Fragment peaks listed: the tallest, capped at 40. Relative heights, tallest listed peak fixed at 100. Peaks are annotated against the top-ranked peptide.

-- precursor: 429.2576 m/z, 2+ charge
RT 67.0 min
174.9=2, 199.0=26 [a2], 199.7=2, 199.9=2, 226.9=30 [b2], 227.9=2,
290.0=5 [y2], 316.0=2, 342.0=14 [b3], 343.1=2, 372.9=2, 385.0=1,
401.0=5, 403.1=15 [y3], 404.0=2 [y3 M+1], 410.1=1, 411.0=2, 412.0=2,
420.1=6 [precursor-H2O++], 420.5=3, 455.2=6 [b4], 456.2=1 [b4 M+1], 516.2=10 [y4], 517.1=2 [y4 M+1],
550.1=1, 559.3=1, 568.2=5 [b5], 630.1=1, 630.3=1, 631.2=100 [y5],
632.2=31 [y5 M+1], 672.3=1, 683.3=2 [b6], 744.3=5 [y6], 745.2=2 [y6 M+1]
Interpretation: LLDLLDR (fairly confident)
Calculated monoisotopic mass: 856.5018 Da; Backbone bonds with an ion: 6 of 6; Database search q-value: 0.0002; Measured neutral mass: 856.501 Da

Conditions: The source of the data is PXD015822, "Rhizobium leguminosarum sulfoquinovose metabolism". The sample was sourced from Rhizobium cf. leguminosarum. The proteins were cleaved with trypsin. The instrument in this experiment was LTQ Orbitrap Elite; ions were fragmented by CID. Low-resolution MS/MS; allow 0.5 m/z on fragment masses.